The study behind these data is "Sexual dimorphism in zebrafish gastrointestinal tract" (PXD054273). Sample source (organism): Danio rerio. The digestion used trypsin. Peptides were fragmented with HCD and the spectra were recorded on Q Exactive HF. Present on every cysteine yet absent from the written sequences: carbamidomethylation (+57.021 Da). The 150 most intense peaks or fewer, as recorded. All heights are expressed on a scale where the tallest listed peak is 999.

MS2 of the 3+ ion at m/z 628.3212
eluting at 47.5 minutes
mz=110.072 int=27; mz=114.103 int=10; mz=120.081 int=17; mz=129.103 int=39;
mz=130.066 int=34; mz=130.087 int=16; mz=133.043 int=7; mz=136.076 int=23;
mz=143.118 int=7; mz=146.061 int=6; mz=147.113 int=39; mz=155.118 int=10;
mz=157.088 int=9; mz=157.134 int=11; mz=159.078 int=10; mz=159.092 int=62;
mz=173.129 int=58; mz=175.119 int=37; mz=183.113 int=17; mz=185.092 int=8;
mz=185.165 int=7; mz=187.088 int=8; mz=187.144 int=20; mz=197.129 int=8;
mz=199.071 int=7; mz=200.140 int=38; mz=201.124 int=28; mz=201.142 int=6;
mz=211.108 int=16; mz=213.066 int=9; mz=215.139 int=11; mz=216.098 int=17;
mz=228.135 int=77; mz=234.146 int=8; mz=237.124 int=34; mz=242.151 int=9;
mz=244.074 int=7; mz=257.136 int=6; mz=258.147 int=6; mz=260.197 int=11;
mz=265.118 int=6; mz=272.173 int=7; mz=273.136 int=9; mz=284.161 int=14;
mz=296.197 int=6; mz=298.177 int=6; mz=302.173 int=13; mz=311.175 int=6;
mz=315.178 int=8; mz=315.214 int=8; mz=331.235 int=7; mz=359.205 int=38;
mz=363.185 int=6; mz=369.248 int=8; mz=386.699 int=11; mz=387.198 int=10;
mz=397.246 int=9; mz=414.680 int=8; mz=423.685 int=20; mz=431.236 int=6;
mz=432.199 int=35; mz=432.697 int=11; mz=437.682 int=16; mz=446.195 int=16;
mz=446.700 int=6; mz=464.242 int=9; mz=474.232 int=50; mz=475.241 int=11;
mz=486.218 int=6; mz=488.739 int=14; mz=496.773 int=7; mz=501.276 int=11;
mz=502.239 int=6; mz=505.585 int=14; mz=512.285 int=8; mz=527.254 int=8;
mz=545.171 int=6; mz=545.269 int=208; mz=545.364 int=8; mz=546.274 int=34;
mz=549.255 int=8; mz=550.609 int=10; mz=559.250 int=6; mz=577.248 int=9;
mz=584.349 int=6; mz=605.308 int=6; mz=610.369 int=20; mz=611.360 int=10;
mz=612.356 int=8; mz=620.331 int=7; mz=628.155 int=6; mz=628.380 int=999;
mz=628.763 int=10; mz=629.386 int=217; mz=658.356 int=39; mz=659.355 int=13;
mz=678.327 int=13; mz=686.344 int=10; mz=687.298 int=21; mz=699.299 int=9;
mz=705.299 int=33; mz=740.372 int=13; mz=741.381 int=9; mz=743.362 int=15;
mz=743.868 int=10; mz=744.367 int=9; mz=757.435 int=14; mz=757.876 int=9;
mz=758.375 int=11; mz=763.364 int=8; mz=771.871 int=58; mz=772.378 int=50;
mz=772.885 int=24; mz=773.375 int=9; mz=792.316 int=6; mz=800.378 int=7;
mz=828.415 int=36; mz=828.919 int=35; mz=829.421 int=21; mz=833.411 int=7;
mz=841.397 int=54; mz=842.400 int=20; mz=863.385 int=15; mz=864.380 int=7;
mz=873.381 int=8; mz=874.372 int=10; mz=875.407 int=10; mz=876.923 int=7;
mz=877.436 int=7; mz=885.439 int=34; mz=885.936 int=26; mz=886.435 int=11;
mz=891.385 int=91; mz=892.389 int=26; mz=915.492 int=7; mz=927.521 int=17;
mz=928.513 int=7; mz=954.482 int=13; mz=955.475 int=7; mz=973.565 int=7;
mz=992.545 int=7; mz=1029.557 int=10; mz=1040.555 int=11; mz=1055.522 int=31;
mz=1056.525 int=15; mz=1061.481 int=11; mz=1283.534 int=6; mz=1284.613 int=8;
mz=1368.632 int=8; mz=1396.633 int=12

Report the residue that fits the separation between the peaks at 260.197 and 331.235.
Spacing 71.038 -> alanine (A), residue mass 71.037.

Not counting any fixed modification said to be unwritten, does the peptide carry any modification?
None.

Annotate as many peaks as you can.
228.14 -> b2, 771.87 -> y13++, 772.38 -> y13++ 13C, 129.10 -> y1-H2O, 147.11 -> y1, 200.14 -> a2, 828.42 -> y14++, 828.92 -> y14++ 13C, 885.44 -> y15++, 885.94 -> y15++ 13C, 772.89 -> y13++ 13C2, 136.08 -> imm Y, 829.42 -> y14++ 13C2, 211.11 -> b2-NH3, 130.09 -> y1-NH3, 743.36 -> y12++, 260.20 -> y2, 886.44 -> y15++ 13C2, 686.34 -> y11++, 743.87 -> y12++ 13C, 744.37 -> y12++ 13C2, 512.29 -> b5, 763.36 -> y13-NH3++, 876.92 -> y15-NH3++, 331.24 -> y3, 496.77 -> y8++, 992.55 -> y8, 431.24 -> y7-NH3++, 201.14 -> a2 13C

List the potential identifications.
INIGNSYENRPMYALK (confidence 99%)

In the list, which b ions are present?
b2 and b5.

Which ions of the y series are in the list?
y1, y2, y3, y8, y11, y12, y13, y14 and y15.

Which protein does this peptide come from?
Carboxypeptidase A4 (cpa4, Q6GMH9), residues 144 to 159.

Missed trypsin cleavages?
The peptide contains none.